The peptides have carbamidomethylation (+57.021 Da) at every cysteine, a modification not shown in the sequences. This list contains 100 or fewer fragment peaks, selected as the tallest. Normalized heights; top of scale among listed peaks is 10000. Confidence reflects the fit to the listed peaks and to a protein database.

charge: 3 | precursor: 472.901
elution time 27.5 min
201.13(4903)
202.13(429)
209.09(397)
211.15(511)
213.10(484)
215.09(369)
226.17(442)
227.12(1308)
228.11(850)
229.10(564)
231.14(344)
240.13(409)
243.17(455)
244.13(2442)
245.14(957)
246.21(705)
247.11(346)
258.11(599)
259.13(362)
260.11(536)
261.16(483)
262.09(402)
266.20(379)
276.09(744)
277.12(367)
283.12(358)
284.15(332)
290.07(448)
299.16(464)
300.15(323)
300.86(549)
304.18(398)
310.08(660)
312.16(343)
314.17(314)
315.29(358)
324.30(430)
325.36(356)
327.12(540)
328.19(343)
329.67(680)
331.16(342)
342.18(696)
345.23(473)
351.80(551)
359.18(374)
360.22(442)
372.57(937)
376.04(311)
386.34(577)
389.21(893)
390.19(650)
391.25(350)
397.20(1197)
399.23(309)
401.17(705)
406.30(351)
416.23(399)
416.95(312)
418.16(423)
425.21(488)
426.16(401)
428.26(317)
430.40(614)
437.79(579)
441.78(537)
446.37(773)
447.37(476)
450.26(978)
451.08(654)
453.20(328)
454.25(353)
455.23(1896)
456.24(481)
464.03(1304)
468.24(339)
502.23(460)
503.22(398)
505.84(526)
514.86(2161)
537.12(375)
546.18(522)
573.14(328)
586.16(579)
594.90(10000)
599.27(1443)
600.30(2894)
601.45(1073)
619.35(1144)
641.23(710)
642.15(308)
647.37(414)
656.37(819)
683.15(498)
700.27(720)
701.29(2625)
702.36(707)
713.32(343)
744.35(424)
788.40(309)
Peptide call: DICEQLTRPER
Reliability: 99%
Modified residues: only the fixed ones
Elemental formula: C57H97N19O21S
Theoretical neutral mass: 1415.6827 Da
Backbone bonds with an ion: 5 of 10
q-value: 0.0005
From protein: Uncharacterized protein YdcI (ydcI, O31489)
Location: 615-625
Organism: Bacillus subtilis
Residues whose order the peaks leave open: D1-I2, Q5-R8, E10-R11
Assignments: 594.90 y9 2+; 201.13 a2; 514.86 y8 2+; 397.20 y9 3+; 450.26 y7 2+; 389.21 b3; 401.17 y3; 304.18 y2

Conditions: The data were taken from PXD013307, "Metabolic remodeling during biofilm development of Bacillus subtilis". Sampled organism(s): Bacillus subtilis subsp. subtilis NCIB 3610 = ATCC 6051 = DSM 10. Sample conditions: strain: NCIB 3610; material: pellicle biofilm cells; time: 32 h. The enzyme used for digestion was trypsin. The method of fragmentation was HCD. Low-resolution MS/MS; allow 0.5 m/z on fragment masses.